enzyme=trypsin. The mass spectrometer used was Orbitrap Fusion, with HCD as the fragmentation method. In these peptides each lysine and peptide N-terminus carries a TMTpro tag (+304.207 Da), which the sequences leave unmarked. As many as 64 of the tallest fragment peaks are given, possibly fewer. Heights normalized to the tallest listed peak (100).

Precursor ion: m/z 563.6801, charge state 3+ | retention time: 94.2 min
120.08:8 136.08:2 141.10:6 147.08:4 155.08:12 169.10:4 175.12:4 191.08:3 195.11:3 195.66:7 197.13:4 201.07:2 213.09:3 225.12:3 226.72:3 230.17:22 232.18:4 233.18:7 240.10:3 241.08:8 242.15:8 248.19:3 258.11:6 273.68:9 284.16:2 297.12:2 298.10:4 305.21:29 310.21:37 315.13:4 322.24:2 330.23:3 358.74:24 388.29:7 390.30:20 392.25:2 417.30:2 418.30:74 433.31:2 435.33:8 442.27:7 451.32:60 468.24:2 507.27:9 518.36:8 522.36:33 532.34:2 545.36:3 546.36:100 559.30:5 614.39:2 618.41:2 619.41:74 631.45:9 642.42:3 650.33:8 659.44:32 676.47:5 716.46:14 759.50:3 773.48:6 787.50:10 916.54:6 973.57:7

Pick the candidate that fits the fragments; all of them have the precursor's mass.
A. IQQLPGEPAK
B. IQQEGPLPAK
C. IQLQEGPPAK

Answer: C, IQLQEGPPAK. b and y ions with a match: 7 for A, 6 for B and 13 for C.

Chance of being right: 0.99
Peaks accounted for: b2 546.36, b1 418.30, y3 619.41, y1 451.32, y3^2 310.21, y2 522.36, b3 659.44, tag ion 305.21, y4^2 358.74, a1 390.30, y4 716.46, internal GP 155.08, b4 787.50, a3 631.45, a2 518.36, internal QL 242.15, b6 973.57, y5 773.48, b5 916.54, internal PA-CO 141.10, internal QE 258.11, internal PA 169.10, internal QEG 315.13, internal QE-H2O 240.10, b3-NH3 642.42, internal PP 195.11, a4 759.50, y1-H2O 433.31, internal QEG-H2O 297.12